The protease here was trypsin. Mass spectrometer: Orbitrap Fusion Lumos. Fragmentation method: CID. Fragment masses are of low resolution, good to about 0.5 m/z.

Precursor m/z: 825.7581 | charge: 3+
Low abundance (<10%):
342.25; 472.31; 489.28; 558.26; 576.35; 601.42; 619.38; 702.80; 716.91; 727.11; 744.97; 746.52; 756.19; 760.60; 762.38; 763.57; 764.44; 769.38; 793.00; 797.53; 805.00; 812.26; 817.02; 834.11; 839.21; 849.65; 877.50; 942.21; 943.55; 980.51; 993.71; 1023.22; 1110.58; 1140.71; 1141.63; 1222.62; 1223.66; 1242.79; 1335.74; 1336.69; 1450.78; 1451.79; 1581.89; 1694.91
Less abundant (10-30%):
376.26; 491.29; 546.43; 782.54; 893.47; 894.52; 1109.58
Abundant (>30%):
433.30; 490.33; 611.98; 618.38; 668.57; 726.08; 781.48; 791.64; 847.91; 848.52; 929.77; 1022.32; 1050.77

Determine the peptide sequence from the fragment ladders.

Precursor m/z 825.7581 at 3+ works out to 2474.252 Da neutral mass.

Take water plus a proton (19.018) as the start and read the y series from the C-terminus:
y1 376.26: +357.24 = K(+229.16)
y2 433.30: +57.04 = G
y3 490.33: +57.03 = G
y4 618.38: +128.05 = Q
y5 781.48: +163.10 = Y
y6 894.52: +113.04 = L/I
y8 1140.71: +246.19 = perhaps D + M, or F + V, or M(+15.99) + V (order unknown)
Difference between MH+ and the last y ion: 1334.55 = residues not identified by this step

We read the b series from the N-terminus, starting from a proton (1.007):
b? 576.35: +575.34 = perhaps C(+57.02) + W, after taking off the terminal +229.16 (order unknown)
b? 762.38: +186.03 = W
b? 893.47: +131.09 = M
b? 980.51: +87.04 = S
b? 1109.58: +129.07 = E
b? 1222.62: +113.04 = L/I
b? 1335.74: +113.12 = L/I
b? 1450.78: +115.04 = D
b? 1581.89: +131.11 = M
b? 1694.91: +113.02 = L/I

Result: [575.34 Da]WMSELLDMLYQGGK[+229.1629], incomplete where a mass is shown. I and L are not distinguished.

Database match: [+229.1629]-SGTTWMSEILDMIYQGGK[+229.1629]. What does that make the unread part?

575.34 Da is [+229.1629]-SGTT, whose residues add up to 575.312.
Total: 2474.259 Da calculated, 2474.252 Da from the precursor.

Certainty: confident, 99%
Peak assignments:
ion	m/z
y1	376.26
y2	433.30
y3-H2O	472.31
y3	490.33
y3 isotope	491.29
b8-H2O++	546.43
b4-H2O	558.26
b4	576.35
y4-NH3	601.42
b9++	611.98
y4	618.38
y4 isotope	619.38
b10++	668.57
b11-H2O++	716.91
b11++	726.08
b5	762.38
y5-NH3	764.44
y5	781.48
y5 isotope	782.54
b12++	791.64
b13-H2O++	839.21
b13++	847.91
y6-NH3	877.50
b6	893.47
y6	894.52
b14++	929.77
b7	980.51
b15++	993.71
b16++	1022.32
b17++	1050.77
b8	1109.58
b8 isotope	1110.58
y8	1140.71
y8 isotope	1141.63
b9	1222.62
b9 isotope	1223.66
b10	1335.74
b10 isotope	1336.69
b11	1450.78
b11 isotope	1451.79
b12	1581.89
b13	1694.91